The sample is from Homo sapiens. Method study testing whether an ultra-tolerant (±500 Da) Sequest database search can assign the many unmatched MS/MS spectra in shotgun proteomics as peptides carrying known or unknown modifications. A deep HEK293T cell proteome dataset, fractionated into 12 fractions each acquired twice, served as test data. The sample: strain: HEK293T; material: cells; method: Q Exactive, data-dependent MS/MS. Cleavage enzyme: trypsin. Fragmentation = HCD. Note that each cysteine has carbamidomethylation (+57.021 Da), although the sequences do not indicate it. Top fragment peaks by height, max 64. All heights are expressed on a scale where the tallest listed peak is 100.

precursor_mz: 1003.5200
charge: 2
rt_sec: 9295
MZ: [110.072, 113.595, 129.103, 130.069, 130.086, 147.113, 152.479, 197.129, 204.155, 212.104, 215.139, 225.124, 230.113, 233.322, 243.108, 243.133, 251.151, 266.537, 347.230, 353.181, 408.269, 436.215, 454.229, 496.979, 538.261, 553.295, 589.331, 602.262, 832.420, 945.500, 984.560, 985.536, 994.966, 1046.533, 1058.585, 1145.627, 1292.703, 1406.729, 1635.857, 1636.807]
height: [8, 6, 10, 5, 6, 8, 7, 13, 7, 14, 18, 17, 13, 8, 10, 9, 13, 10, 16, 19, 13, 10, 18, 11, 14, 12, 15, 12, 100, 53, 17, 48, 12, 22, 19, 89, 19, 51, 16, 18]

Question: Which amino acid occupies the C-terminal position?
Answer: Residue: lysine (K).

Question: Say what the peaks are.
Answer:
129.103 y1-H2O
130.086 y1-NH3
147.113 y1
212.104 int(QT-H2O)
215.139 a2
225.124 b2-H2O
230.113 int(QT)
243.108 int(QN)
243.133 b2
347.230 y3
353.181 b3-H2O
454.229 b4-H2O
589.331 y5
832.420 y7
945.500 y8
1058.585 y9
1145.627 y10
1292.703 y11
1406.729 y12
1635.857 y14

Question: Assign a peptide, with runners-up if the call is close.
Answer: EIQTQNFSLINENQSLK
Reliability: 0.99

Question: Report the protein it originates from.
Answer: CASP8-associated protein 2 (CASP8AP2, Q9UKL3), residues 96 to 112.